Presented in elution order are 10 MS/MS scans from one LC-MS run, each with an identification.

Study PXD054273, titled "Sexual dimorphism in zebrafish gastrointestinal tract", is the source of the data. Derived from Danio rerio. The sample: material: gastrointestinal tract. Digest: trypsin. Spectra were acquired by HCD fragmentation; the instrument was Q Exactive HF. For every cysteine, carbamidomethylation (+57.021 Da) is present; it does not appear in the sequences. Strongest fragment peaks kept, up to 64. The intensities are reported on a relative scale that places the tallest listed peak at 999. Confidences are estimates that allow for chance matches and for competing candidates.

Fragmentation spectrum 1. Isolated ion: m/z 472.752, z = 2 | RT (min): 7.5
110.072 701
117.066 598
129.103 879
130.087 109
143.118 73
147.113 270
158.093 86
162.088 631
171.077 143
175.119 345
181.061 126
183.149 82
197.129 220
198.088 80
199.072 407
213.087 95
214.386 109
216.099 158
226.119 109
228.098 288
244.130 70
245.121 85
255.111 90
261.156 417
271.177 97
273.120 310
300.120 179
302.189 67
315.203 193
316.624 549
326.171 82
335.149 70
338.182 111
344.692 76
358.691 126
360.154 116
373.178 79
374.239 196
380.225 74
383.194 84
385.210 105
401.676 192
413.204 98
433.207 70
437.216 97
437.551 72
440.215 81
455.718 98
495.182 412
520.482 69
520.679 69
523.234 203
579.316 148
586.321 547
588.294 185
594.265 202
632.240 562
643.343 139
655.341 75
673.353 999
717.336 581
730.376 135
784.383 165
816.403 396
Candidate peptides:
1. KVEVCPGR, probability 90%
Elemental formula: C39H69N13O12S
Theoretical neutral mass: 943.4909 Da
Share of listed intensity explained: 11%
Bond coverage: 4 of 7
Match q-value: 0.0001
Precursor neutral mass: 943.489 Da
Peak assignments:
y1-NH3 158.093
y1 175.119
y5 588.294
y6 717.336
y7 816.403

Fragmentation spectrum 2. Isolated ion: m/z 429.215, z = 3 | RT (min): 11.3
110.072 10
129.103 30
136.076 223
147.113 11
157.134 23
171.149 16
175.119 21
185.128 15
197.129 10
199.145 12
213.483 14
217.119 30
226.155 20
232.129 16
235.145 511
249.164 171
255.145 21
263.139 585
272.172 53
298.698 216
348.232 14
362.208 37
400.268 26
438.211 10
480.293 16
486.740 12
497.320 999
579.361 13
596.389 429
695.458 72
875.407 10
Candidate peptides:
1. ALEPPDVHHDR, probability 90%
Elemental formula: C55H84N18O18
Theoretical neutral mass: 1284.6211 Da
Share of listed intensity explained: 3%
Bond coverage: 4 of 10
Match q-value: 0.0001
From protein: Zinc transporter 7 (slc30a7, A5PMX1)
Precursor neutral mass: 1284.623 Da
Peak assignments:
imm. H 110.072
a2 157.134
y1 175.119
b2 185.128
y7++ 438.211
y8++ 486.740
y7 875.407
Looks chimeric with: YVVPKPR/2 at m/z 429.76, with b2 263.139, y2 272.172, b3 362.208, y3 400.268, y4 497.320, y5 596.389, y6 695.458

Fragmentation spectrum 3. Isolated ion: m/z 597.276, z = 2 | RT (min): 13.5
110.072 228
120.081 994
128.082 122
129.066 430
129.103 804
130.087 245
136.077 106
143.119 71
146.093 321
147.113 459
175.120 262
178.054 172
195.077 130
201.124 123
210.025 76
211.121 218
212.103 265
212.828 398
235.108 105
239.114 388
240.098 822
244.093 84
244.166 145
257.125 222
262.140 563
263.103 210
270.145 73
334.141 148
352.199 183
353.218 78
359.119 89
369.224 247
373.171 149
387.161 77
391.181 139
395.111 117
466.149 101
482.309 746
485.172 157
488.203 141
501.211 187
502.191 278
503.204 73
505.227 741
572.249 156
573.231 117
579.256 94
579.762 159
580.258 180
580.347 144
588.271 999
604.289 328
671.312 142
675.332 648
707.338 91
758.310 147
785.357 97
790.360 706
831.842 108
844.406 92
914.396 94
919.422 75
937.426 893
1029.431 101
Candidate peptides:
1. QQFDAVNEDK, probability 99%
Elemental formula: C50H76N14O20
Theoretical neutral mass: 1192.5360 Da
Share of listed intensity explained: 65%
Bond coverage: 8 of 9
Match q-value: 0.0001
From protein: Intestinal-type alkaline phosphatase isoform X1 (alpi.2, A0AC58IF05)
Precursor neutral mass: 1192.537 Da
Peak assignments:
imm. F 120.081
y1-H2O 129.103
y1-NH3 130.087
y1 147.113
int FD-CO 235.108
b2-H2O 239.114
b2-NH3 240.098
int NE 244.093
b2 257.125
y2 262.140
int FD 263.103
int FDA 334.141
int NED 359.119
y3-H2O 373.171
y3 391.181
y4-NH3 488.203
b4-H2O 501.211
b4-NH3 502.191
y4 505.227
b5-H2O 572.249
b5-NH3 573.231
parent-H2O++ 588.271
y5 604.289
b6-H2O 671.312
y6 675.332
b7-H2O 785.357
y7 790.360
b8-H2O 914.396
y8-H2O 919.422
y8 937.426
b9-H2O 1029.431

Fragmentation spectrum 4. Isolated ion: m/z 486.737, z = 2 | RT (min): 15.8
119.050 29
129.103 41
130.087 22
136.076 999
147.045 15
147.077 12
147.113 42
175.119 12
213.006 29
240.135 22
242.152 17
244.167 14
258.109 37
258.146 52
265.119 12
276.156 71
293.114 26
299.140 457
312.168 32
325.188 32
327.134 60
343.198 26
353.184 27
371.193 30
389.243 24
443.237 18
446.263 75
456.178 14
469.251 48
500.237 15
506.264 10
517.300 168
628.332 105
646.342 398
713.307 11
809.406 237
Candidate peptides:
1. YYEAGLEK, probability 99%
Elemental formula: C45H65N9O15
Theoretical neutral mass: 971.4600 Da
Share of listed intensity explained: 89%
Bond coverage: 7 of 7
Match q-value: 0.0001
From protein: Serpin B6 (serpinb14, E7EXC4)
Precursor neutral mass: 971.459 Da
Peak assignments:
y1-H2O 129.103
y1-NH3 130.087
imm. Y 136.076
y1 147.113
int AGL 242.152
int EAG 258.109
y2-H2O 258.146
int YE-CO 265.119
y2 276.156
int YE 293.114
a2 299.140
b2 327.134
int EAGL 371.193
y3 389.243
y4 446.263
b3 456.178
y5 517.300
y6-H2O 628.332
y6 646.342
y7 809.406

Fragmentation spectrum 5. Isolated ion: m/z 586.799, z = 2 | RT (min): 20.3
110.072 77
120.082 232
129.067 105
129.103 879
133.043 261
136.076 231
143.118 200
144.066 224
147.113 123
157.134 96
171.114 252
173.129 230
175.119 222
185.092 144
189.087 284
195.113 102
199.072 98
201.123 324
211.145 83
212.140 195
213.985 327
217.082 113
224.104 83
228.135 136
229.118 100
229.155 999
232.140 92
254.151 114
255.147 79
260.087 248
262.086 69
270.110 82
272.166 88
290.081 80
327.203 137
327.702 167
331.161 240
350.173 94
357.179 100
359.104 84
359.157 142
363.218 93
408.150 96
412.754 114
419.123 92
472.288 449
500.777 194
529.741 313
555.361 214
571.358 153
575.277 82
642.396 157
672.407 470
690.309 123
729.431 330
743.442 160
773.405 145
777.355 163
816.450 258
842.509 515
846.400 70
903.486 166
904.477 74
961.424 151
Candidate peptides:
1. DGPSSSSPLIGR, probability 90%
Elemental formula: C48H81N15O19
Theoretical neutral mass: 1171.5833 Da
Share of listed intensity explained: 14%
Bond coverage: 8 of 11
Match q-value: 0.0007
From protein: Cubilin (cubn, A0A8M9PME6)
Precursor neutral mass: 1171.583 Da
Peak assignments:
y1 175.119
y2 232.140
b3 270.110
y10++ 500.777
y5 555.361
y6 642.396
y7 729.431
y8 816.450
y9 903.486

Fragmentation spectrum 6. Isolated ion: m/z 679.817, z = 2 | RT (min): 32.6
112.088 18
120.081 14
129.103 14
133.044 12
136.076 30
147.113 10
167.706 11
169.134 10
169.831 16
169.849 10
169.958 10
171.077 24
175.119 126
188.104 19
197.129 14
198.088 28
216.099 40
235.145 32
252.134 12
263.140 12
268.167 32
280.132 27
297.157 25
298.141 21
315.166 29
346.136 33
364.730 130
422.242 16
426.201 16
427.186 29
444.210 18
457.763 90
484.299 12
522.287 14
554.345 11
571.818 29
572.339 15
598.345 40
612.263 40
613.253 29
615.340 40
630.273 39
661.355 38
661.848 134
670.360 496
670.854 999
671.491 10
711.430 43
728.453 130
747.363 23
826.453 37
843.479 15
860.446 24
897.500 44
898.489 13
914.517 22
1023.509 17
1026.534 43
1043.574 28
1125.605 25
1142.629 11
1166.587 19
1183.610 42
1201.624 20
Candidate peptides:
1. M[+15.9949]STYLEEVQSR, probability 90%
Elemental formula: C56H91N15O22S
Theoretical neutral mass: 1357.6184 Da
Share of listed intensity explained: 9%
Bond coverage: 4 of 10
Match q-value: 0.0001
From protein: Apolipoprotein Ea (apoea, Q503V2)
Precursor neutral mass: 1357.619 Da
Peak assignments:
imm. R-NH3 112.088
imm. Y 136.076
b2-CH4SO 171.077
y1 175.119
b5 612.263
y6 747.363
y7 860.446
y8 1023.509
Looks chimeric with: QSVEADINGLRR/2 at m/z 679.36, with b2 216.099, b3 315.166, b4 444.210, b6 630.273, y6 728.453, y7 843.479, y8 914.517, y10 1142.629, b11 1183.610

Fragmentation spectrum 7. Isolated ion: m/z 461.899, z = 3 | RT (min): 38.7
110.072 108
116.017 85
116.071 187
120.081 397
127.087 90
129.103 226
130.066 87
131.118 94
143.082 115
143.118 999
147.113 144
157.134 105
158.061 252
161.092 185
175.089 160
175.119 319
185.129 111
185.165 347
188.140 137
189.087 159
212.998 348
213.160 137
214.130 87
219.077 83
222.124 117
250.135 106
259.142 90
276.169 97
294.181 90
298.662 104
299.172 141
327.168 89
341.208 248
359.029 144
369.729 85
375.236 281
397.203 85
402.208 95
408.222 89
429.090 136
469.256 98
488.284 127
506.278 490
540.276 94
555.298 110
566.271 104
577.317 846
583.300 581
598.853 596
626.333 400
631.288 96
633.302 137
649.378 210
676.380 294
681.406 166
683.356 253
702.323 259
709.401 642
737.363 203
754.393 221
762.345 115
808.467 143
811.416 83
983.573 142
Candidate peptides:
1. KVNECAVNFFR, probability 90%
Elemental formula: C61H94N18O17S
Theoretical neutral mass: 1382.6765 Da
Share of listed intensity explained: 14%
Bond coverage: 5 of 10
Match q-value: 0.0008
From protein: NADH dehydrogenase [ubiquinone] 1 alpha subcomplex subunit 8 (ndufa8, Q6PC22)
Precursor neutral mass: 1382.675 Da
Peak assignments:
imm. F 120.081
y1 175.119
y3 469.256
y4-NH3 566.271
y4 583.300
b5 631.288
b6 702.323

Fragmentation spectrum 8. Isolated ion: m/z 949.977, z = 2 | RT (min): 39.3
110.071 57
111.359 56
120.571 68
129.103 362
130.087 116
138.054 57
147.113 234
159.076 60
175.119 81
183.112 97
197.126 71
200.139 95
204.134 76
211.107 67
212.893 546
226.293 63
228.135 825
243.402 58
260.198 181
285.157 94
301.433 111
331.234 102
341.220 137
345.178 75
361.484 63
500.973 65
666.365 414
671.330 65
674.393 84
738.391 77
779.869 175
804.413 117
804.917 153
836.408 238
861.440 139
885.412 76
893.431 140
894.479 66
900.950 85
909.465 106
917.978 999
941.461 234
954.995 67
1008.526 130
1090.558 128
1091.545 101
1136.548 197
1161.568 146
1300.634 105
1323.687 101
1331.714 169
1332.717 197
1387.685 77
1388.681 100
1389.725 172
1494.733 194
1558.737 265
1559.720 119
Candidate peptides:
1. INIGNSYENRPM[+15.9949]YALK, probability 99%
Elemental formula: C83H131N23O26S
Theoretical neutral mass: 1897.9356 Da
Share of listed intensity explained: 60%
Bond coverage: 11 of 15
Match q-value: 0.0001
From protein: Carboxypeptidase A4 (cpa4, Q6GMH9)
Precursor neutral mass: 1897.939 Da
Peak assignments:
y1-H2O 129.103
y1-NH3 130.087
y1 147.113
a2 200.139
b2-NH3 211.107
b2 228.135
y2 260.198
int NIG 285.157
y3 331.234
b3 341.220
y6 738.391
y13++ 779.869
y14-CH4SO++ 804.413
y14-CH4SO++ isotope 804.917
y14++ 836.408
y15-CH4SO++ 861.440
y15++ 893.431
y7 894.479
parent-CH4SO++ 917.978
parent-NH3++ 941.461
y8 1008.526
b10 1161.568
y10 1300.634
y11 1387.685
y11 isotope 1388.681
y13-CH4SO 1494.733
y13 1558.737

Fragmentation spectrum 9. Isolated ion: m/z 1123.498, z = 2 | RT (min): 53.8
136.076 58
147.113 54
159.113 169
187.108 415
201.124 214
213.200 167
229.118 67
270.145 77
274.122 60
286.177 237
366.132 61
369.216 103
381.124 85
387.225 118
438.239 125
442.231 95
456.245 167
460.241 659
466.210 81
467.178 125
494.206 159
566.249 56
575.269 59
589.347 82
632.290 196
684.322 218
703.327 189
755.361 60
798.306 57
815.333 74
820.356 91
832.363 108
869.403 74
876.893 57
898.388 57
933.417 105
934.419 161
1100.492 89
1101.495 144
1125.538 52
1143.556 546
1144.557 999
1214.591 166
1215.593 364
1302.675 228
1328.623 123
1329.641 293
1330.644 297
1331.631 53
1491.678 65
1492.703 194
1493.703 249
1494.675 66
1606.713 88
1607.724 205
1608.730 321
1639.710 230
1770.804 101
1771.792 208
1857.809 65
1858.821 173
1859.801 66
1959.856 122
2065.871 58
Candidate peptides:
1. ICGYLPEHYEDTCNTFVK, probability 90%
Elemental formula: C99H144N24O32S2
Theoretical neutral mass: 2244.9820 Da
Share of listed intensity explained: 8%
Bond coverage: 4 of 17
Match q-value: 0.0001
From protein: Surfactant protein Bb (sftpbb, B8JK19)
Precursor neutral mass: 2244.981 Da
Peak assignments:
imm. Y 136.076
y1 147.113
b2 274.122
a4 466.210
b4 494.206
y13++ 820.356
y14++ 876.893
y13 1639.710

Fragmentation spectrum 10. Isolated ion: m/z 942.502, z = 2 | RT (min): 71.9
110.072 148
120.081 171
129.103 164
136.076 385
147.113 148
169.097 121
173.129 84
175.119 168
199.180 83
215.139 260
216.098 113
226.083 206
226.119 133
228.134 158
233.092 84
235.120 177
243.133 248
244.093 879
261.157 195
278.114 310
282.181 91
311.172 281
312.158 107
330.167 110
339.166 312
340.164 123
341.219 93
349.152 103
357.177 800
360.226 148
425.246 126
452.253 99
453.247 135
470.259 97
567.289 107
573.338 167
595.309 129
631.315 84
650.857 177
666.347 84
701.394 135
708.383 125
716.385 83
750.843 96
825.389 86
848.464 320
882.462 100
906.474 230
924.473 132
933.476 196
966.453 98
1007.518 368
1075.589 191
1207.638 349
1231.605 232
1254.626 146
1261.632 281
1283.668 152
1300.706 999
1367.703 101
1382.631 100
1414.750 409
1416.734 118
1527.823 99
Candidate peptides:
1. ENIINPQNIFQNVVNK, probability 99%
Elemental formula: C83H134N24O26
Theoretical neutral mass: 1882.9901 Da
Share of listed intensity explained: 52%
Bond coverage: 11 of 15
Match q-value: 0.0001
From protein: Integrin beta (itgb2, E7FCN5)
Precursor neutral mass: 1882.989 Da
Peak assignments:
imm. F 120.081
y1-H2O 129.103
y1 147.113
a2 216.098
b2-H2O 226.083
int PQ 226.119
int NI 228.134
b2 244.093
y2 261.157
b3-H2O 339.166
int NPQ 340.164
int NII 341.219
b3 357.177
y3 360.226
b4-H2O 452.253
int INPQ 453.247
b4 470.259
y5 573.338
y11++ 650.857
y6 701.394
y7 848.464
y9 1075.589
y11-NH3 1283.668
y11 1300.706
y12 1414.750
y13 1527.823